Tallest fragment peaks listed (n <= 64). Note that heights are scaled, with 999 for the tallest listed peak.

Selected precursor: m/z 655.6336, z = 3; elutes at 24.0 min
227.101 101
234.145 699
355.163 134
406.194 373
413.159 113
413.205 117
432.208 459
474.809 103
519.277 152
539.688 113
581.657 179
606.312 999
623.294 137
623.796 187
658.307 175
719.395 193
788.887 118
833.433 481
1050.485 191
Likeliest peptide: TSKDPEQEGC(+57.02)NLSLGDSK
Confidence: 99%
Mods: carbamidomethylation on C10
Calculated monoisotopic mass: 1963.8793 Da
Precursor mass error: -0.2 ppm
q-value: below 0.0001
Source protein: Endothelial lipase (Lipg, Q9WVG5)
Species: Mus musculus
Stretches of unproven order: T1-D4, P5-E6, Q7-E8, G9-C10, G15-D16, S17-K18
Fragment annotation: 234.145 y2, 406.194 y4, 519.277 y5, 606.312 y6, 719.395 y7, 833.433 y8, 1050.485 y10, 432.208 b4, 658.307 b6, 227.101 PE internal, 355.163 PEQ internal

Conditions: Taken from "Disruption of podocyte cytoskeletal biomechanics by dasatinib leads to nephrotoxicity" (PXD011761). Sample origin: Mus musculus. Recorded for this sample: strain: conditionally immortalized mouse podocyte line; material: differentiated podocytes (cultured cells); treatment: dasatinib; dose: 2 µM; time: 1 h treatment; extract: phosphotyrosine immunoprecipitation, in-gel trypsin digest. Enzyme used for proteolysis: trypsin. Acquisition was done on Q Exactive.